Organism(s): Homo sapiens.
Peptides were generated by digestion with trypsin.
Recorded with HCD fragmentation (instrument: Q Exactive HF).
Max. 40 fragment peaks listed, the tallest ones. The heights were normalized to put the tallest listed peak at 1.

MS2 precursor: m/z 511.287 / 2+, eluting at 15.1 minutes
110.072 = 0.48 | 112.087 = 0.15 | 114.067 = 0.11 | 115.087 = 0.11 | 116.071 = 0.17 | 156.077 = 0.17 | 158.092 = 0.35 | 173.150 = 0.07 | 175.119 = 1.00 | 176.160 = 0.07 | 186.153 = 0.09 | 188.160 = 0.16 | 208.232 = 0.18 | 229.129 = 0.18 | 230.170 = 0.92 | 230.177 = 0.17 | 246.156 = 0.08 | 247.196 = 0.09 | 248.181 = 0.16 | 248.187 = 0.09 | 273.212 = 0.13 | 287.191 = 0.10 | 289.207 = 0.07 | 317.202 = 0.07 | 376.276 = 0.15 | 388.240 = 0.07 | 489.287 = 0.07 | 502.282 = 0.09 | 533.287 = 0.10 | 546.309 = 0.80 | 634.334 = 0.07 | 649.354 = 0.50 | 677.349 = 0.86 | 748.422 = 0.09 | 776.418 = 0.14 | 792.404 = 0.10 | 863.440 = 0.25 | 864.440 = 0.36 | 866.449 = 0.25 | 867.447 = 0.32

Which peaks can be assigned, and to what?
R-NH3 immonium (112.087); y1-NH3 (158.092); y1 (175.119); y2-NH3 (229.129); cleaved tag (230.170); y2 (246.156); b1 (287.191); b2 (388.240); b3 (489.287); precursor-H2O++ (502.282); y5 (533.287); b4 (546.309); y6 (634.334); a5 (649.354); b5 (677.349); a6 (748.422); b6 (776.418)

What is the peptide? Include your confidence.
[TMT6plex]-GTTGMVAR
Match confidence: very high